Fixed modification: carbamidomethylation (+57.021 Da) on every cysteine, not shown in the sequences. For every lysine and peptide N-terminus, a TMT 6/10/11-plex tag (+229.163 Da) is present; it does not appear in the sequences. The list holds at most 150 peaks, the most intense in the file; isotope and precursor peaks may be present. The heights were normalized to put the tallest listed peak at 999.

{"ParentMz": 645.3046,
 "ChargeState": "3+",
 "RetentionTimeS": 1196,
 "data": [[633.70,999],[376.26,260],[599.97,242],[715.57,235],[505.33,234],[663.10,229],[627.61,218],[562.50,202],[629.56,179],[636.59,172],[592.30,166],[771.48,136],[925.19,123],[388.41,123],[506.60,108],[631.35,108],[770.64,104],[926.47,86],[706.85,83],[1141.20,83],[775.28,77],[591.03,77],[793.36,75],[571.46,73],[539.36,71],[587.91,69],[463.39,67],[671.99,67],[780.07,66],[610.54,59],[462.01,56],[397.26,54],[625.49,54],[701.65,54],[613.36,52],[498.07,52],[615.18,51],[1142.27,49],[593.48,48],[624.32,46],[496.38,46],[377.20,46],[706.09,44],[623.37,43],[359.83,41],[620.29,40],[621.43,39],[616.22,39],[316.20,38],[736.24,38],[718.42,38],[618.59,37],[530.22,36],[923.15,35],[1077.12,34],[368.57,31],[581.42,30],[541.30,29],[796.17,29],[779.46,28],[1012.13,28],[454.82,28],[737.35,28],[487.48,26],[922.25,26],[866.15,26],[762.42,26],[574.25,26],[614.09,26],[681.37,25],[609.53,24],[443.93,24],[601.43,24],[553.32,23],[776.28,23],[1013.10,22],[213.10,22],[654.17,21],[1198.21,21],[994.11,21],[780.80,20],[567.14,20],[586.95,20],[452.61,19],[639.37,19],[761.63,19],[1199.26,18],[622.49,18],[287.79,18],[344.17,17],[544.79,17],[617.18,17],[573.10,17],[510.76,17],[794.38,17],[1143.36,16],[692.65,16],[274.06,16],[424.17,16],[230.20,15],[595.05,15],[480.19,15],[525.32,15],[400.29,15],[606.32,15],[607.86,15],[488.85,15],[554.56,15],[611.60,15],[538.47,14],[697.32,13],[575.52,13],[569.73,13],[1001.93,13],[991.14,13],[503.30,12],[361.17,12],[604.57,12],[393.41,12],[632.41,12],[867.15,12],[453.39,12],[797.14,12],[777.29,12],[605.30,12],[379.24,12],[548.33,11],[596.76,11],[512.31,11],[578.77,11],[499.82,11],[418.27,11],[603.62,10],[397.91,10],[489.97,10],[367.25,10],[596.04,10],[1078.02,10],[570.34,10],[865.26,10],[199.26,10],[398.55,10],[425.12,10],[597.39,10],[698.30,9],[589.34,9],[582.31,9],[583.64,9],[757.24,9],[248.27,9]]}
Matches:
* YSSNDESEGSGSEK (0.99)
Mods: only the fixed ones
Formula: C73[13C]8H126N18[15N]2O34
Precursor error: -1.8 ppm
Bond coverage: 8 of 13
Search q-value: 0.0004
From protein: Remodeling and spacing factor 1 (RSF1, Q96T23)
Fragment annotation:
mz,ion
376.26,y1
592.30,y3
793.36,y6
627.61,y10++
771.48,y13++
681.37,b4
506.60,b7++
599.97,b9++
715.57,b12++
574.25,y3-H2O
631.35,y4-H2O
505.33,y2 or y8++
377.20,y1 M+1
593.48,y3 M+1
632.41,y4-H2O M+1
794.38,y6 M+1

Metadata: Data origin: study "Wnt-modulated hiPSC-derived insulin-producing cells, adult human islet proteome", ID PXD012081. The biological source of the sample is Homo sapiens. The study tests whether modulating Wnt signalling (WNT3A, WNT4, WNT5A, WNT5B, WNT5A plus WNT5B, or the tankyrase inhibitor G007-LK) helps hiPSC-derived stage 7 insulin-producing cells mature toward adult human islets. Cells from three hiPSC lines at stages S6, S7 day 7, S7 day 14 and Wnt-modulated S7 cells, together with pooled adult human islets, were compared by TMT 11-plex global proteomics. Each LC-MS run is one basic-pH fraction of a multiplexed pool, so each run holds all conditions. Experimental condition: run type: fraction series; material: hiPSC-derived pancreatic endocrine cells and adult pancreatic islets (mixed in TMT pool); extract: basic pH reversed-phase peptide fraction. Digestion protease: trypsin. Precursors were fragmented using CID; instrument: Orbitrap Fusion. The fragment scans are low resolution (about ±0.5 m/z).